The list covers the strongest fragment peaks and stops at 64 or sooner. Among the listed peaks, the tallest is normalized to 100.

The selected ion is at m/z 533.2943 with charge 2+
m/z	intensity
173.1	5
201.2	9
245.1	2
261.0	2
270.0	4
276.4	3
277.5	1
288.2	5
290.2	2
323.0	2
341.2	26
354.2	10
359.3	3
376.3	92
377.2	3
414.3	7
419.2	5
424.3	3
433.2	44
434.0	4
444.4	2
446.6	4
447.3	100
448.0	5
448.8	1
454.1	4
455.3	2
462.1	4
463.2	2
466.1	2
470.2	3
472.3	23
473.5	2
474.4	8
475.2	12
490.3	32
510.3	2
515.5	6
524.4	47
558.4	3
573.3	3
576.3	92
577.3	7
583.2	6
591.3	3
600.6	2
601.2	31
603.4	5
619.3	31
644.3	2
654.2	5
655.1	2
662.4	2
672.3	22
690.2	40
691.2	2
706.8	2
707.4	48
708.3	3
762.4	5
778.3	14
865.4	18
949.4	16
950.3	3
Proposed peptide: SLSAMEAK(tmt)
Est. probability: 99%
Other contenders: none in contention
Molecular formula: C42[13C]4H81N10[15N]O15S; Precursor mass error: +0.2 ppm; Protein match: Alanine--tRNA ligase, cytoplasmic (Aars1, Q8BGQ7); Protein positions: 773-780; Measured neutral mass: 1064.574 Da; Residues the ladder does not order: S1-L2
Fragment ions: {"a2": 173.1, "b2": 201.2, "b3-H2O": 270.0, "b3": 288.2, "b4-H2O": 341.2, "y4(2+)": 354.2, "y1": 376.3, "y1+i": 377.2, "y6(2+)": 433.2, "y2": 447.3, "b5-H2O": 472.3, "b5": 490.3, "precursor-H2O(2+)": 524.4, "y3-H2O": 558.4, "y3": 576.3, "y3+i": 577.3, "a6": 591.3, "b6-H2O": 601.2, "b6": 619.3, "b7-H2O": 672.3, "b7": 690.2, "b7+i": 691.2, "y4": 707.4, "y4+i": 708.3, "y5": 778.3, "y6": 865.4}

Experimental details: Species listed for the study: Homo sapiens and Mus musculus. The proteins were cleaved with trypsin. Dissociation method: CID. Fragment m/z values are accurate only to about 0.5.